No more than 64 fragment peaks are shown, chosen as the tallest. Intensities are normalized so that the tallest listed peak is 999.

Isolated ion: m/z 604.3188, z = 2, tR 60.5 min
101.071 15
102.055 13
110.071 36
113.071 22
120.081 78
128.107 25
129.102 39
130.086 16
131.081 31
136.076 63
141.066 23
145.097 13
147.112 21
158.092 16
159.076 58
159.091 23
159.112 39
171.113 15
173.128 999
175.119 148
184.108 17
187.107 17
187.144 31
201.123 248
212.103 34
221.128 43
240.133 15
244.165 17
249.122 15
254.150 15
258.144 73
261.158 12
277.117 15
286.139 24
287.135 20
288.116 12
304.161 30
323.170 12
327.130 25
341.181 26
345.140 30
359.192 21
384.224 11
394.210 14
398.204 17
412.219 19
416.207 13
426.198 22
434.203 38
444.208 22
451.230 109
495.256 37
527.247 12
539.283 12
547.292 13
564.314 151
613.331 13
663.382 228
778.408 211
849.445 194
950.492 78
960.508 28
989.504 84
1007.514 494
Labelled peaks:
175.119 y1
304.161 y2
451.230 y3
564.314 y4
663.382 y5
778.408 y6
849.445 y7
950.492 y8
1007.514 y9
201.123 b2
258.144 b3
359.192 b4
158.092 y1-NH3
287.135 y2-NH3
434.203 y3-NH3
547.292 y4-NH3
989.504 y9-H2O
495.256 y9-H2O^2+
240.133 b3-H2O
341.181 b4-H2O
412.219 b5-H2O
527.247 b6-H2O
173.128 a2
131.081 int(GT-CO)
141.066 int(GT-H2O)
159.076 int(GT)
171.113 int(LG)
249.122 int(FE-CO)
261.158 int(IF)
277.117 int(FE)
286.139 int(ADV)
345.140 int(GTAD)
102.055 E immonium
120.081 F immonium
Likeliest peptide: SLGTADVIFER, probability 0.99
PTMs: none | Calculated monoisotopic mass: 1206.6245 Da | Intensity explained: 84% | Cleavages seen: 9 of 10 | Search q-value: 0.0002 | Protein match: LD24793p (Ref1, Q9V3E7) | Protein's organism: Drosophila melanogaster | Precursor neutral mass: 1206.623 Da | Residues the ladder does not order: S1-L2

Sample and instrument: The sample is from Drosophila melanogaster. Cleaved with trypsin. Spectra were recorded on Q Exactive using HCD fragmentation.